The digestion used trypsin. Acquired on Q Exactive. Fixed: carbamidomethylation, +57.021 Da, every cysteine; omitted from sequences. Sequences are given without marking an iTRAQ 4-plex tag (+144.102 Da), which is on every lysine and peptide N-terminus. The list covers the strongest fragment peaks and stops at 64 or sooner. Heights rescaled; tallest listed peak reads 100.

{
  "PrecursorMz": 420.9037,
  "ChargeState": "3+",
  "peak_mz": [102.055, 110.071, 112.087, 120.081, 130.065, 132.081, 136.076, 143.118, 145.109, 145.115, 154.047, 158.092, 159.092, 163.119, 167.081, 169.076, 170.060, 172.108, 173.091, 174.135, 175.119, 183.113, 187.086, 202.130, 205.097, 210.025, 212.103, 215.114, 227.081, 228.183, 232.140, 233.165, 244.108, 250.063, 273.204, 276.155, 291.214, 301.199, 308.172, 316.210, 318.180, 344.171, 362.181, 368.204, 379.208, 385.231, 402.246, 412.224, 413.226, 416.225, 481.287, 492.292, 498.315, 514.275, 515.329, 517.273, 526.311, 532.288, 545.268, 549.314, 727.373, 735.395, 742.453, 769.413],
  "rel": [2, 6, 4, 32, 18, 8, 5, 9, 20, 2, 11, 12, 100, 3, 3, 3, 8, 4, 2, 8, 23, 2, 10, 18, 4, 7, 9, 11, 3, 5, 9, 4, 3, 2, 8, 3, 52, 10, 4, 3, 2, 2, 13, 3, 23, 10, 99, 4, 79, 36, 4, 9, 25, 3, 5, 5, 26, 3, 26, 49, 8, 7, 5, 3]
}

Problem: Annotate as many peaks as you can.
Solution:
mz,ion
175.119,y1
232.140,y2
379.208,y3
492.292,y4
549.314,y5
735.395,y6
368.204,y6(2+)
202.130,b1
413.226,b3
526.311,b4
769.413,b6
158.092,y1-NH3
215.114,y2-NH3
362.181,y3-NH3
532.288,y5-NH3
416.225,y7-NH3(2+)
174.135,a1
385.231,a3
498.315,a4
205.097,int(FG)
212.103,int(PN)
244.108,int(WG)
318.180,int(GLF)
112.087,imm. R-NH3
120.081,imm. F
159.092,imm. W
145.109,whole tag

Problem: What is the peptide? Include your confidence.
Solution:
1. GPNLWGLFGR (near certain, 99%)

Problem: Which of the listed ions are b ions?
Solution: b1, b3, b4 and b6.